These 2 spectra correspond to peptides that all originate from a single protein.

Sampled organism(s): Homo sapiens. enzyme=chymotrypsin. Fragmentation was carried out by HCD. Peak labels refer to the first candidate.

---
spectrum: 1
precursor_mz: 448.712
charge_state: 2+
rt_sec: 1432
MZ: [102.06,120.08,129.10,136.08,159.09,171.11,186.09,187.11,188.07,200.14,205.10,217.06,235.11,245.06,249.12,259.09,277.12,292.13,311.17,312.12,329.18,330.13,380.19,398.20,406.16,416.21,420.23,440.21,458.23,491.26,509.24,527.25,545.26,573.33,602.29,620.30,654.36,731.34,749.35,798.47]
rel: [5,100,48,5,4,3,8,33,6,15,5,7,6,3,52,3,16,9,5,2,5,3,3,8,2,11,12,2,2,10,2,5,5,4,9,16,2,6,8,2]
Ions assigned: {"120.08": "Imm-F", "249.12": "a2", "620.30": "y5", "277.12": "b2", "200.14": "internal AK", "420.23": "y3", "416.21": "internal EAKS", "491.26": "y4", "602.29": "y5-H2O", "292.13": "y2", "749.35": "y6", "731.34": "y6-H2O", "329.18": "internal EAK", "311.17": "internal EAK-H2O", "102.06": "Imm-E", "205.10": "y1", "159.09": "Imm-W", "330.13": "internal EEA", "259.09": "internal EE", "458.23": "internal EEAK", "312.12": "internal EEA-H2O", "406.16": "b3"}
Peptide matches:
1. FEEAKSW (confidence 0.99)

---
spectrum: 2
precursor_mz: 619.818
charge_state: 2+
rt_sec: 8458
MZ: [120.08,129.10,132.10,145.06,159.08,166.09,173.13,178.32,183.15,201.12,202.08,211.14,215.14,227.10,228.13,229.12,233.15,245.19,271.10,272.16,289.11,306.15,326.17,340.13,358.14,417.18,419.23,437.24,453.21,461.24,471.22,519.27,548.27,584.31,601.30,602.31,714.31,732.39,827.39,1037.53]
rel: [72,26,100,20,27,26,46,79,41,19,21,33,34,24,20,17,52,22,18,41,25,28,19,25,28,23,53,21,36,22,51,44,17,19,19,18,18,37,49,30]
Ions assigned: {"132.10": "y1", "120.08": "Imm-F", "419.23": "y4-H2O", "233.15": "y2", "471.22": "b6-H2O", "173.13": "internal SI-CO", "272.16": "y3-H2O", "732.39": "y7-H2O", "215.14": "y2-H2O", "306.15": "internal FGT", "358.14": "b5-H2O", "159.08": "internal GT", "289.11": "b4", "461.24": "internal LAEF", "437.24": "y4", "202.08": "b3", "145.06": "b2", "201.12": "internal SI", "584.31": "b7-H2O", "602.31": "b7", "271.10": "b4-H2O", "548.27": "y5-H2O"}
Peptide matches:
1. SGGSSILAEFGTL (confidence 0.99)

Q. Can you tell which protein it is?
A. Mannosyl-oligosaccharide 1,2-alpha-mannosidase IA (MAN1A1, P33908).

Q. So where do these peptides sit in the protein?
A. FEEAKSW (257-263), SGGSSILAEFGTL (341-353).

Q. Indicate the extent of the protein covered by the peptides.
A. Sequence coverage: 20/653 residues, 3%.